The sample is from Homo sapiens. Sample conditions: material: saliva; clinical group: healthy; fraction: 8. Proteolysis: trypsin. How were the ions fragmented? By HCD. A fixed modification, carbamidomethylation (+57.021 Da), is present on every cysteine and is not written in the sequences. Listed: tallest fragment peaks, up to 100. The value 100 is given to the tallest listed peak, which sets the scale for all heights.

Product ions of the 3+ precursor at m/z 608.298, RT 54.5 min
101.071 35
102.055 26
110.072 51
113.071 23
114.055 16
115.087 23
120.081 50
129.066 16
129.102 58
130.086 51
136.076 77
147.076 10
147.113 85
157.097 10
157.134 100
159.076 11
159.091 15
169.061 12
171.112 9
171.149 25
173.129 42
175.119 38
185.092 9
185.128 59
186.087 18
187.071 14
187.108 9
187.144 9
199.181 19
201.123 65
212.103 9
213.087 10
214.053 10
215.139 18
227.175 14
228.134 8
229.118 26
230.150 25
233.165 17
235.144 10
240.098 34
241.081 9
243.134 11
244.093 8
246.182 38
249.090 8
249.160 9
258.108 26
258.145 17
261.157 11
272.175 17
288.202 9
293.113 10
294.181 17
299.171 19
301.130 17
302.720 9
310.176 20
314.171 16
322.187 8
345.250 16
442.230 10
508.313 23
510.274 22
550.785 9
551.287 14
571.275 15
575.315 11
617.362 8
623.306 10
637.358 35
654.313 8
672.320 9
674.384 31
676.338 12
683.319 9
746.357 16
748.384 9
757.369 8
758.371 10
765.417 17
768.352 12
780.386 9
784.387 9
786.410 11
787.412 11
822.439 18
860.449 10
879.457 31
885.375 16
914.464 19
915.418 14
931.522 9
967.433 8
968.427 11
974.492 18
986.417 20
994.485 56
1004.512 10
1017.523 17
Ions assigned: 147.113: y1, 246.182: y2, 345.250: y3, 173.129: y3²⁺, 508.313: y4, 637.358: y5, 765.417: y6, 822.439: y7, 879.457: y8, 994.485: y9, 185.128: b2, 314.171: b3, 442.230: b4, 571.275: b5, 672.320: b6, 129.102: y1-H2O, 130.086: y1-NH3, 310.176: y5-H2O²⁺, 748.384: y6-NH3, 746.357: y13-H2O²⁺, 654.313: b6-H2O, 157.134: a2, 101.071: imm(Q), 102.055: imm(E), 136.076: imm(Y)
Putative peptide: ALEQETR(cit)DGGQEYVVK [very high]
Formula: C77H123N21O30
Theoretical neutral mass: 1821.8745 Da
Explained intensity: 42%
Source protein: Periplakin (PPL, O60437)
Taxon: Homo sapiens
Order not fixed by the main ion series: A1-L2